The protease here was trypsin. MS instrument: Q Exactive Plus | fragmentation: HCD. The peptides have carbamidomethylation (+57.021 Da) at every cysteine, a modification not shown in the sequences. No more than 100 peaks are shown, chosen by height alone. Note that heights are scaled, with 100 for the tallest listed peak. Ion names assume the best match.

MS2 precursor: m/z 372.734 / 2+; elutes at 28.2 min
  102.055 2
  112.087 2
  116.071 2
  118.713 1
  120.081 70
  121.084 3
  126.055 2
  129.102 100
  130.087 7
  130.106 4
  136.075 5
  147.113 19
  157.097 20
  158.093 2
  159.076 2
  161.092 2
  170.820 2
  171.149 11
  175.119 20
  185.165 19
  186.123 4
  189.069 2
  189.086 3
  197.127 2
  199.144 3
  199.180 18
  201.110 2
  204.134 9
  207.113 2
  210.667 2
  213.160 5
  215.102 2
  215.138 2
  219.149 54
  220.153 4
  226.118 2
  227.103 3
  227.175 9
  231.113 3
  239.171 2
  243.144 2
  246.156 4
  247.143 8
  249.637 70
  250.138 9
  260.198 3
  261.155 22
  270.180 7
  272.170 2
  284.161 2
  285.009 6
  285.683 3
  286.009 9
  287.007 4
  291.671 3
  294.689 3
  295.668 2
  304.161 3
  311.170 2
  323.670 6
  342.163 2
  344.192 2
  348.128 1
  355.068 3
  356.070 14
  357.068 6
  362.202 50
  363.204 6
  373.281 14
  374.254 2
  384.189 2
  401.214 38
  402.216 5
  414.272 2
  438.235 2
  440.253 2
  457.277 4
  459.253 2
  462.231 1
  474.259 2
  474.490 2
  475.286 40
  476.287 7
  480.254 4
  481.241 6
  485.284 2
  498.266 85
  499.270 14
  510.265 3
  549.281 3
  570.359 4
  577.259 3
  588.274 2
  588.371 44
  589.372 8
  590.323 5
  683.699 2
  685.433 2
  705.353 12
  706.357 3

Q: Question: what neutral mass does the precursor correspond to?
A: Taking the proton mass 1.00728 off the m/z and then multiplying by 2 gives 743.453 Da.

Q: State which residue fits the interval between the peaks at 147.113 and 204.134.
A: The interval measures 57.021 and matches glycine (G), residue mass 57.021.

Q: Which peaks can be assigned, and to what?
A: a2+ at 129.10, y4+ at 362.20, y6+ at 588.37, y5+ at 475.29, y3+ at 261.16, b2+ at 157.10, y1+ at 147.11, y2+ at 204.13, y6+ isotope at 589.37, y5+ isotope at 476.29, y1-NH3+ at 130.09, b3+ at 270.18, y4+ isotope at 363.20, y6-H2O+ at 570.36, y5-H2O+ at 457.28, a2+ isotope at 130.11, y2-H2O+ at 186.12, y6-H2O++ at 285.68, y6++ at 294.69, y4-H2O+ at 344.19, y3-H2O+ at 243.14

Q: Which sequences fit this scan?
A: GVILTGGK 0.99

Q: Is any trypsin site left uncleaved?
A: The peptide contains none.

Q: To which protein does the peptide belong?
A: aldehyde dehydrogenase (NAD(+)) (AXG93_2782s1170, A0A176WSL2), residues 365 to 372.

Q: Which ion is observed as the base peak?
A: Ion: a2+. m/z: 129.102. Corresponds to the first 2 residues (GV), charge 1+, minus CO.

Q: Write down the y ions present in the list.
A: y1, y2, y3, y4, y5 and y6.